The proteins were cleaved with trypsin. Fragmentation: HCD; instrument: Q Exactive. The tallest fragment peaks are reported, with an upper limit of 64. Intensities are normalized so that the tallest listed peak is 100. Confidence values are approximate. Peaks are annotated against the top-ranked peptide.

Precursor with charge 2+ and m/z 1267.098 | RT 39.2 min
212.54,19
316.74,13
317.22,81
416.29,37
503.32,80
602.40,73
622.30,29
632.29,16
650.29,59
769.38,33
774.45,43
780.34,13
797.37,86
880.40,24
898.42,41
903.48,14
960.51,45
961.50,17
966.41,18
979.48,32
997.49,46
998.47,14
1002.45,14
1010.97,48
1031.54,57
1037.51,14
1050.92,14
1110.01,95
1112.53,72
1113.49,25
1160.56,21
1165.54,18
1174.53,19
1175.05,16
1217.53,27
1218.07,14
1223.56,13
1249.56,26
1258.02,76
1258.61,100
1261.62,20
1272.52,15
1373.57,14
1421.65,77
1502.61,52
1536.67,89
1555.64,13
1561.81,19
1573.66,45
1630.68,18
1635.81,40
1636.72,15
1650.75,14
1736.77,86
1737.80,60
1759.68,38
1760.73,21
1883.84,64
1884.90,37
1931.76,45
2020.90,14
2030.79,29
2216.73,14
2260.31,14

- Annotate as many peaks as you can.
  317.22  y3
416.29  y4
503.32  y5
602.40  y6
774.45  y8
903.48  y9
960.51  y10
1031.54  y11
1160.56  y12
1261.62  y13
1421.65  y14
1536.67  y15
1736.77  y17
1883.84  y18
2020.90  y19
1010.97  y19 2+
1110.01  y21 2+
1174.53  y22 2+
650.29  b6
797.37  b7
997.49  b9
1272.52  b11
1373.57  b12
1502.61  b13
1573.66  b14
1630.68  b15
1931.76  b18
966.41  b18 2+
622.30  y13-H2O 2+
1002.45  y19-NH3 2+
1165.54  y22-H2O 2+
632.29  b6-H2O
780.34  b7-NH3
880.40  b8-H2O
1555.64  b14-H2O
1050.92  b20-NH3 2+

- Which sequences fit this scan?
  {"ANEPTHFTVDC[Carbamidomethyl]TEAGEGDVSVGIK": 0.99}